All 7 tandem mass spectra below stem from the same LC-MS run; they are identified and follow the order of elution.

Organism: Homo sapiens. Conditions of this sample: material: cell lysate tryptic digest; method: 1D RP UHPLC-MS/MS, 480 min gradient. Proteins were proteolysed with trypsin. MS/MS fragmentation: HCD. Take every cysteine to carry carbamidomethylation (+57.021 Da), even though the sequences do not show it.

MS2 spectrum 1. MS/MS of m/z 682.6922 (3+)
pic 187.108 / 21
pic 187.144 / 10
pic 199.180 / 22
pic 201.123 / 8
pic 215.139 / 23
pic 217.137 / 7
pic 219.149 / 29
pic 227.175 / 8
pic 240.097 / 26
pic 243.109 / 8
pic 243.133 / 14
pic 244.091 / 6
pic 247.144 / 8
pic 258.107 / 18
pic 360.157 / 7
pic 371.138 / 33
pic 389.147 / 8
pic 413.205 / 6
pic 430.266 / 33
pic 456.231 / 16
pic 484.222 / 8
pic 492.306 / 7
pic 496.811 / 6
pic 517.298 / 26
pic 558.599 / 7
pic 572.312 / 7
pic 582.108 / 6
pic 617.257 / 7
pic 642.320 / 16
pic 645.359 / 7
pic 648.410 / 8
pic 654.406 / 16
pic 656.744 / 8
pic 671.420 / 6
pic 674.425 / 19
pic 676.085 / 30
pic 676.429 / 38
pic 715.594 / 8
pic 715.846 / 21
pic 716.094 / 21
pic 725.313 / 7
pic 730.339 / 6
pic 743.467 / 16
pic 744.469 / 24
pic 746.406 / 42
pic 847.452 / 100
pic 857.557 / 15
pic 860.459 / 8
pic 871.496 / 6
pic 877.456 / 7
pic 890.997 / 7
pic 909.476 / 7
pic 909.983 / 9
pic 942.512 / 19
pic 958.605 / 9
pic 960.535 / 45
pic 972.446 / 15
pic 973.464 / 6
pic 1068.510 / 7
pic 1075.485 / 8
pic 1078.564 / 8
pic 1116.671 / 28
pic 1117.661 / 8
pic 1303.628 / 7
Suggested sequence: EQMIDLQNLLTTQSPSVK isolated at M+1
Confidence: fairly confident, 85%
Could also be: n/a
Interpreted peaks:
| m/z | ion |
|---|---|
| 847.452 | y8 |
| 960.535 | y9 |
| 746.406 | y7 |
| 371.138 | b3-H2O |
| 430.266 | y4 |
| 240.097 | b2-H2O |
| 517.298 | y5 |
| 215.139 | int LT |
| 199.180 | int LL-CO |
| 187.108 | int SV |
| 942.512 | y9-H2O |
| 258.107 | b2 |
| 972.446 | b8 |
| 187.144 | int LT-CO |
| 389.147 | b3 |
| 243.109 | int QN |
| 227.175 | int LL |
| 484.222 | b4-H2O |
| 617.257 | b5 |
| 1068.510 | b9-NH3 |
| 360.157 | int MID |
| 645.359 | y6 |
| 730.339 | b6 |

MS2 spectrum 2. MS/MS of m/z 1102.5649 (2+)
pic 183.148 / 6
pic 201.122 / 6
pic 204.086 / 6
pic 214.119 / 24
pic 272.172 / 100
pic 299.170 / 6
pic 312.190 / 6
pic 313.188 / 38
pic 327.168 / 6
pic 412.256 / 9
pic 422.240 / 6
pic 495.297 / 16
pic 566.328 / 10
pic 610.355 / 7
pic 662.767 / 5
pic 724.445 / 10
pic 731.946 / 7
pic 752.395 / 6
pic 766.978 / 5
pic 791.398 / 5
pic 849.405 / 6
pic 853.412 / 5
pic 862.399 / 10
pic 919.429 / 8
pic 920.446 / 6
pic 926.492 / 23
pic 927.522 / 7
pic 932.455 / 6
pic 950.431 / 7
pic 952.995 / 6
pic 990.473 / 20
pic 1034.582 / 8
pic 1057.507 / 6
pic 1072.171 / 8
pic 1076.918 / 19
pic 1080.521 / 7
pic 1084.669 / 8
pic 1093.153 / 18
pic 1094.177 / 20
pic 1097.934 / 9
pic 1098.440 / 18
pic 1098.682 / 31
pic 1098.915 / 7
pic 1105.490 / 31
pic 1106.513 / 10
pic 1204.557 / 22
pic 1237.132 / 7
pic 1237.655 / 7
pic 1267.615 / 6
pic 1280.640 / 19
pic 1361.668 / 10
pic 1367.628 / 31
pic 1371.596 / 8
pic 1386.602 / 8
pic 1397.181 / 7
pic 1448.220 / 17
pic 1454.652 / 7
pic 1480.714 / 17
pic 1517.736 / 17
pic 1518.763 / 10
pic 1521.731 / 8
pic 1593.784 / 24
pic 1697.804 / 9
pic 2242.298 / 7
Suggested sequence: IGQPTLLLYVDAGPETMTQR isolated at M+1
Confidence: fairly confident, 90%
Could also be: n/a
Interpreted peaks:
| m/z | ion |
|---|---|
| 1367.628 | y12 |
| 1105.490 | y10 |
| 1593.784 | y14 |
| 1204.557 | y11 |
| 990.473 | y9 |
| 1480.714 | y13 |
| 862.399 | y7 |
| 919.429 | y8 |
| 610.355 | b6 |
| 327.168 | int QPT |
| 299.170 | b3 |
| 312.190 | int PTL |
| 952.995 | y17++ |

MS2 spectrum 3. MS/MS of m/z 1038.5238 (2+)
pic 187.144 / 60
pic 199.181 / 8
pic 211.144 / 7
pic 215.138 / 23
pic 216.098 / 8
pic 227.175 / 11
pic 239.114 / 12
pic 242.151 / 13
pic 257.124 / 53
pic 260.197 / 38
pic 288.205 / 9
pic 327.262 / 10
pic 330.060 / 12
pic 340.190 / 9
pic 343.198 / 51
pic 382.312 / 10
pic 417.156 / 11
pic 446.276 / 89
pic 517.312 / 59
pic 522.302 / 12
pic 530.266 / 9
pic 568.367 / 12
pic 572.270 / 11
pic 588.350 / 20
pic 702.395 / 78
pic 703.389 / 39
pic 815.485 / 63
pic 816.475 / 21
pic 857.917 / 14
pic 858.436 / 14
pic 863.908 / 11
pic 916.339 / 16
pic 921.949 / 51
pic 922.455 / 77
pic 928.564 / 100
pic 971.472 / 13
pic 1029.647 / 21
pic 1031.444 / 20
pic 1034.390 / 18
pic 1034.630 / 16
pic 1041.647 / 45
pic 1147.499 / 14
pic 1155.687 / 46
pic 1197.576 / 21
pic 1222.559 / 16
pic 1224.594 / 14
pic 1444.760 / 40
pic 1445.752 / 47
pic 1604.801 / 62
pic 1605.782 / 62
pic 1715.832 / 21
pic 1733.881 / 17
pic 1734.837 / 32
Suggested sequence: TIQQCCENILLNAAWLK isolated at M+1
Confidence: fairly confident, 90%
Could also be: n/a
Interpreted peaks:
| m/z | ion |
|---|---|
| 928.564 | y8 |
| 446.276 | y3 |
| 702.395 | y6 |
| 922.455 | y15-NH3++ |
| 815.485 | y7 |
| 1604.801 | y13 |
| 187.144 | a2 |
| 517.312 | y4 |
| 257.124 | int QQ |
| 343.198 | b3 |
| 921.949 | y15-H2O++ |
| 1445.752 | y12 isotope |
| 1155.687 | y10 |
| 1041.647 | y9 |
| 1444.760 | y12 |
| 260.197 | y2 |
| 215.138 | b2 |
| 1715.832 | y14-NH3 |
| 588.350 | y5 |
| 857.917 | y14-H2O++ |
| 1147.499 | b9 |
| 242.151 | int IQ |
| 417.156 | int QQC |
| 227.175 | int IL |
| 199.181 | int IL-CO |

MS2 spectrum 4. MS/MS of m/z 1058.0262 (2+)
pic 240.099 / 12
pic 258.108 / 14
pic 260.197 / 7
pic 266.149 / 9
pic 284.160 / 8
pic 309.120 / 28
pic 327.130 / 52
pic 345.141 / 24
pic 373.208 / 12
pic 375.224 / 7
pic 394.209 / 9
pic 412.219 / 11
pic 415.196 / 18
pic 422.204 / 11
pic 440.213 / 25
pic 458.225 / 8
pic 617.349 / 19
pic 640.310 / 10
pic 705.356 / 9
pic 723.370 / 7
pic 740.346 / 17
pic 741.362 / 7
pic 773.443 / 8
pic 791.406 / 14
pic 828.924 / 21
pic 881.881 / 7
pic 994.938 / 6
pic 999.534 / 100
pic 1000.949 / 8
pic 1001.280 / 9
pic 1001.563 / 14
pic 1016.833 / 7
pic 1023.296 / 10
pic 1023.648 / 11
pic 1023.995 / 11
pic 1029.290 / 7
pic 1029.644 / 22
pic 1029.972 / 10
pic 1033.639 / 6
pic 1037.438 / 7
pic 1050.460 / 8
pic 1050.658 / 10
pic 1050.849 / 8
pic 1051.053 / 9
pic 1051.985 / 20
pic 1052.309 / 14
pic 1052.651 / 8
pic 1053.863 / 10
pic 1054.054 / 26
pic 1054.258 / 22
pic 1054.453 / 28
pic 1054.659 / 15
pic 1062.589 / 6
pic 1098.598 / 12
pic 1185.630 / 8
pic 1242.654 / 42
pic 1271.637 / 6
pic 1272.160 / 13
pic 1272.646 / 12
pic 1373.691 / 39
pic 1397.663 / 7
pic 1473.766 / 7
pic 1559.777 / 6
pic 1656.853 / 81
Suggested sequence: EQSLPSVMGSVPEGVLEDIK isolated at M+1
Confidence: fairly confident, 90%
Could also be: n/a
Interpreted peaks:
| m/z | ion |
|---|---|
| 999.534 | y9 |
| 1656.853 | y16 |
| 327.130 | b3-H2O |
| 1242.654 | y12 |
| 1373.691 | y13 |
| 440.213 | b4-H2O |
| 345.141 | b3 |
| 828.924 | y16++ |
| 617.349 | y5 |
| 258.108 | b2 |
| 240.099 | b2-H2O |
| 1098.598 | y10 |
| 266.149 | int PSV-H2O |
| 284.160 | int PSV |
| 773.443 | y7 |
| 1185.630 | y11 |
| 458.225 | b4 |
| 375.224 | y3 |
| 260.197 | y2 |
| 723.370 | b7-H2O |
| 1559.777 | y15 |

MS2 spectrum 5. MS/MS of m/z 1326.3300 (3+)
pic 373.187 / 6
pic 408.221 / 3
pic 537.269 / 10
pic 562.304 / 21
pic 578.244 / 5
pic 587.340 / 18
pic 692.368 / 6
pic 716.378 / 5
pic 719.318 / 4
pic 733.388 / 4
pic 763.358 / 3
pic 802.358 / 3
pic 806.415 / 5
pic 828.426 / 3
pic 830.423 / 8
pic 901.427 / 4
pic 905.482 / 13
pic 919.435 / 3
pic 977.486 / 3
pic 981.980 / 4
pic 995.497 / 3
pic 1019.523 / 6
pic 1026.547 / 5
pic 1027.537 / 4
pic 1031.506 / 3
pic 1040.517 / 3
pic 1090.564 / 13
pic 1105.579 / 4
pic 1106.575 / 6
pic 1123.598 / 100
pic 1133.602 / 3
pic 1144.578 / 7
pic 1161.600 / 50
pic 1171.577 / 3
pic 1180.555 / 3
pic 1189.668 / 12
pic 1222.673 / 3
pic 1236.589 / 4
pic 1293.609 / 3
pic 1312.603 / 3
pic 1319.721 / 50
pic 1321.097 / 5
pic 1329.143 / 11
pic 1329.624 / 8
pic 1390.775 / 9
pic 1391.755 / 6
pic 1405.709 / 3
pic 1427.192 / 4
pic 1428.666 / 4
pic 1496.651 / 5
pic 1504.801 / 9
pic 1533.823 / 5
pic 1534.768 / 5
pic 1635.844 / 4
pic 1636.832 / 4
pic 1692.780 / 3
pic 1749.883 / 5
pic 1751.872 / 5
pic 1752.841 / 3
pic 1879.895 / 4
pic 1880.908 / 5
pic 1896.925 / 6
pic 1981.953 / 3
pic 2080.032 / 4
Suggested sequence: PLHSSGINVNAAPFQSMQTVFNMNAPVPPVNEPETLK isolated at M+1
Confidence: fairly confident, 85%
Could also be: n/a
Interpreted peaks:
| m/z | ion |
|---|---|
| 1123.598 | y10 |
| 1319.721 | y12 |
| 1161.600 | b12 |
| 562.304 | y10++ |
| 587.340 | y5 |
| 1090.564 | b11 |
| 905.482 | b9 |
| 1329.143 | b25++ |
| 537.269 | b11-NH3++ |
| 1390.775 | y13 |
| 1504.801 | y14 |
| 830.423 | y7 |
| 1144.578 | b12-NH3 |
| 1019.523 | b10 |
| 1896.925 | y17 |
| 692.368 | b7 |
| 373.187 | int PFQ |
| 1106.575 | y10-NH3 |
| 1749.883 | y16 |
| 1880.908 | b18 isotope |
| 1026.547 | y9 |
| 1751.872 | b17 |
| 806.415 | b8 |
| 716.378 | y6 |
| 2080.032 | b20 |
| 1879.895 | b18 |
| 1236.589 | b23++ |
| 981.980 | b19-H2O++ |
| 1105.579 | y10-H2O |
| 719.318 | int PFQSMQ |
| 1427.192 | b27++ |
| 1635.844 | y15 |
| 1031.506 | b20-H2O++ |
| 1405.709 | b14 |
| 1040.517 | b20++ |
| 1133.602 | a12 |
| 1293.609 | b24++ |
| 1222.673 | y11 |
| 408.221 | int PPVN |

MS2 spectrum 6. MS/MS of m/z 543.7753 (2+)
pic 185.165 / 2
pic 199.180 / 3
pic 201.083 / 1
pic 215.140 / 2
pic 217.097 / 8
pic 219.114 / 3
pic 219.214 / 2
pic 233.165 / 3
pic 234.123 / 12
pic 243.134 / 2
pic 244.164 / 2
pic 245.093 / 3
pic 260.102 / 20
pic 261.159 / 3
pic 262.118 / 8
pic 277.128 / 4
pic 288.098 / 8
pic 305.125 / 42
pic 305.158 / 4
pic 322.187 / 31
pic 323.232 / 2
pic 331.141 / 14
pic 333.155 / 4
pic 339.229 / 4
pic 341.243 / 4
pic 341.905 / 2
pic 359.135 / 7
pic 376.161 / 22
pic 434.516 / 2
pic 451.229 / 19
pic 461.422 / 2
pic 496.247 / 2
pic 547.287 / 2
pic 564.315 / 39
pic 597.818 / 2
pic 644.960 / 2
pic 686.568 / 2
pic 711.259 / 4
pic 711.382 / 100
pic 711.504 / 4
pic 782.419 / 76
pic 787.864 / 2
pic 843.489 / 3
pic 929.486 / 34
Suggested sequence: [Carbamyl]-NFAFLEFR
Confidence: confident, 99%
Could also be: n/a
Interpreted peaks:
| m/z | ion |
|---|---|
| 711.382 | y5 |
| 782.419 | y6 |
| 305.125 | b2 |
| 564.315 | y4 |
| 929.486 | y7 |
| 322.187 | y2 |
| 376.161 | b3 |
| 451.229 | y3 |
| 288.098 | b2-NH3 |
| 359.135 | b3-NH3 |
| 277.128 | a2 |
| 305.158 | y2-NH3 |
| 233.165 | int FL-CO |
| 219.114 | int FA |
| 261.159 | int FL |
| 547.287 | y4-NH3 |
| 215.140 | int LE-CO |
| 243.134 | int LE |

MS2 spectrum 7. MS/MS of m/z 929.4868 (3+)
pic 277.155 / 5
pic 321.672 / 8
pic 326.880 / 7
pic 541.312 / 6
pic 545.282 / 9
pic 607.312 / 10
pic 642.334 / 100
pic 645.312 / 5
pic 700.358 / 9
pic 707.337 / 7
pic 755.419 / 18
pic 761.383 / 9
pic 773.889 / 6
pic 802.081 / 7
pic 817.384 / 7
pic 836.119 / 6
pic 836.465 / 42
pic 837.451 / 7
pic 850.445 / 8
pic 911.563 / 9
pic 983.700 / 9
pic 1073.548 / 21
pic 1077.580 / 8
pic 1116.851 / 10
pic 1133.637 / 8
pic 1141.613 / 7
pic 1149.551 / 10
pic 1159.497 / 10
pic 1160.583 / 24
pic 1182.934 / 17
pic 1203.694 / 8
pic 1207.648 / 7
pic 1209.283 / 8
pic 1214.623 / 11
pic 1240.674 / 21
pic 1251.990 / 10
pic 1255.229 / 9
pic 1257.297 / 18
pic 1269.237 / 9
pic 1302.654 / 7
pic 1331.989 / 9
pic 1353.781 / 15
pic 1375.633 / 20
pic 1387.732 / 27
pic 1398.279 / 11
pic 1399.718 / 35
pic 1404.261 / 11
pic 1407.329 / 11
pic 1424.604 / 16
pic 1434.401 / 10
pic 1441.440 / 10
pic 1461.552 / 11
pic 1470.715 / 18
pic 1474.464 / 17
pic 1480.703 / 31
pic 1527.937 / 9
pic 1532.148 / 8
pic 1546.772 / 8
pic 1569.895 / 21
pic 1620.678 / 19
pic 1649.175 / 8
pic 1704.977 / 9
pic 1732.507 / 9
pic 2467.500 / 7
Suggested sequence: PFKPLEQLMGVFPAASGNFLPPSWR
Confidence: fairly confident, 90%
Could also be: n/a
Interpreted peaks:
| m/z | ion |
|---|---|
| 642.334 | y5 |
| 1399.718 | y13 |
| 1387.732 | b12 |
| 1160.583 | y10 |
| 1240.674 | b11 |
| 1073.548 | y9 |
| 755.419 | y6 |
| 607.312 | y11-H2O++ |
| 700.358 | y13++ |
| 545.282 | y4 |
| 321.672 | y5++ |
| 1546.772 | y14 |
| 1302.654 | y12 |
| 1141.613 | b10 |
| 773.889 | y14++ |